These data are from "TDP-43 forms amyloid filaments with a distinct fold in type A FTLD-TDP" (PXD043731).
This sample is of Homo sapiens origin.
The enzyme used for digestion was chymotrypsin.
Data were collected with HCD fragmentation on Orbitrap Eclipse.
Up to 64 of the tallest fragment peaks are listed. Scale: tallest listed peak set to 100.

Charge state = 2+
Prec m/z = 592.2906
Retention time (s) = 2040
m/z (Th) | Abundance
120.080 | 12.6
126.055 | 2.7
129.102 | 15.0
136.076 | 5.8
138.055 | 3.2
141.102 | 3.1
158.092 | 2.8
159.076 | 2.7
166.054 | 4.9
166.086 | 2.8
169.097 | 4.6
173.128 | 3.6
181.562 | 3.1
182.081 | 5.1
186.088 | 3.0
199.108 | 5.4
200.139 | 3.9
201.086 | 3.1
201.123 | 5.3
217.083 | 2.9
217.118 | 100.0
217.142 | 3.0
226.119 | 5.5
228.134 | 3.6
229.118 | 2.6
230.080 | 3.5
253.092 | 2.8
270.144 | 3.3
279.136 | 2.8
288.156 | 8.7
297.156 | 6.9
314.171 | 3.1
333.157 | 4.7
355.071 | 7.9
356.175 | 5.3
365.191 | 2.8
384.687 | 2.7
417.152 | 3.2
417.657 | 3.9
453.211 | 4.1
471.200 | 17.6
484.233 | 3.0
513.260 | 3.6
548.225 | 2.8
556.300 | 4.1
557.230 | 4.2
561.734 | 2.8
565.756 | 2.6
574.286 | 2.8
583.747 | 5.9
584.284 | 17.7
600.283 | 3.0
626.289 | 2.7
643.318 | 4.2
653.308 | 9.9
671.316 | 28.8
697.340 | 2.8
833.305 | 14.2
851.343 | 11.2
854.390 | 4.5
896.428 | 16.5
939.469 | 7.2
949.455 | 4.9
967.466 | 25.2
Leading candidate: AFHDISPQAPT
P(correct): 0.99
Chemical formula: C53H78N14O17 | Calculated monoisotopic mass: 1182.5669 Da | Share of listed intensity explained: 65% | Bonds covered: 7 of 10 | Protein match: Adenosine 5'-monophosphoramidase HINT1 (HINT1, P49773) | Neutral mass: 1182.567 Da
Peaks accounted for: [(120.080, "F immonium"), (141.102, "int(AP-CO)"), (169.097, "int(AP)"), (173.128, "int(IS-CO)"), (199.108, "y2-H2O"), (201.123, "int(IS)"), (217.118, "y2"), (226.119, "int(PQ)"), (229.118, "int(DI)"), (253.092, "int(HD)"), (270.144, "y3-H2O"), (288.156, "y3"), (297.156, "int(PQA)"), (356.175, "b3"), (384.687, "b7^2"), (453.211, "int(HDIS)"), (471.200, "b4"), (484.233, "b9^2"), (584.284, "b5"), (643.318, "a6"), (653.308, "b6-H2O"), (671.316, "b6"), (896.428, "b8"), (939.469, "a9"), (949.455, "b9-H2O"), (967.466, "b9")]